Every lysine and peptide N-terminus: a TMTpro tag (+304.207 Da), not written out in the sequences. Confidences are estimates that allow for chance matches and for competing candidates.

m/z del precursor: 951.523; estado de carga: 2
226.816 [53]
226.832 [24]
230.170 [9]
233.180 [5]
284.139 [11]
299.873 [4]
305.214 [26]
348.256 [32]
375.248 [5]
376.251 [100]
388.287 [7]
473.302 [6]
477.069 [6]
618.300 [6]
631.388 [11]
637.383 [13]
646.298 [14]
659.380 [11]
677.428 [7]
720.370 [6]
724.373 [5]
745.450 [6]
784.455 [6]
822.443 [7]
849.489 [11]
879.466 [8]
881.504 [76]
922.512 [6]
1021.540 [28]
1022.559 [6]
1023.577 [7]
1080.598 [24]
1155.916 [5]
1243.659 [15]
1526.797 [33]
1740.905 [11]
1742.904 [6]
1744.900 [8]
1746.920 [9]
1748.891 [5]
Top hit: APWYGAAPFKGE, 0.99
Mods: only the fixed ones
Calculated mass: 1901.0333 Da
Bond coverage: 9 of 11
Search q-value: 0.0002
Neutral mass: 1901.031 Da
Ion assignments: int. PW = 284.139, tag ion = 305.214, a1 = 348.256, b1 = 376.251, b2 = 473.302, a3 = 631.388, y3 = 637.383, int. PWYGAA = 646.298, b3 = 659.380, int. PFK = 677.428, y4 = 784.455, b4 = 822.443, b10++ = 849.489, b5 = 879.466, y5 = 881.504, b7 = 1021.540, y7 = 1023.577, y8 = 1080.598, y9 = 1243.659, y11 = 1526.797

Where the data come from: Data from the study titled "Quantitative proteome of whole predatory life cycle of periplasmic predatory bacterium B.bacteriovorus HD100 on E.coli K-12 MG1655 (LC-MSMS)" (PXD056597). Material from Bdellovibrio bacteriovorus HD100 was analysed. Sample conditions: strain: HD100 and K-12 MG1655; material: cell pellet; genotype: wild type; medium: Ca/HEPES buffer. Protein cleavage by trypsin. Acquired on Orbitrap Fusion Lumos.